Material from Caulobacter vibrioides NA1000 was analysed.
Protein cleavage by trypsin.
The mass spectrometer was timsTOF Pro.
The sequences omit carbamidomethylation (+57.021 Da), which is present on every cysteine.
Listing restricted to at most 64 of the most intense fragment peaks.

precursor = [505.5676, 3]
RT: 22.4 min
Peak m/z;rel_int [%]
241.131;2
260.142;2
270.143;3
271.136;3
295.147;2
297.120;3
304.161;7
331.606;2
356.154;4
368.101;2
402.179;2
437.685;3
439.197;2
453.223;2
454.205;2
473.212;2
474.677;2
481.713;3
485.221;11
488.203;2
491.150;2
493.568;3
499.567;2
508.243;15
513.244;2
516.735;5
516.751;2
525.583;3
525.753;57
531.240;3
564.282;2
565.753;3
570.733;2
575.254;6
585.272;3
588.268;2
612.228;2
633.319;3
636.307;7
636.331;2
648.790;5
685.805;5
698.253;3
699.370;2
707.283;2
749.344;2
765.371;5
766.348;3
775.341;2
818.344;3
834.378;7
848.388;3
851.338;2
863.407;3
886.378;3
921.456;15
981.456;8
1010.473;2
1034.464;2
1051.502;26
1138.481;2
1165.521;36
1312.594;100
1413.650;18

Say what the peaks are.
* 304.161 = y2
* 508.243 = y4
* 636.307 = y5
* 921.456 = y7
* 525.753 = y8^2+
* 1165.521 = y9
* 1312.594 = y10
* 1413.650 = y11
* 516.751 = y8-H2O^2+
* 499.567 = parent-H2O^3+

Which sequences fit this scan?
TTFDEREQGFER
Reliability: 99%

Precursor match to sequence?
A theoretical m/z of 505.5672 puts the error at +0.8 ppm.

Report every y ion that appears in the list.
y2, y4, y5, y7, y8, y9, y10 and y11.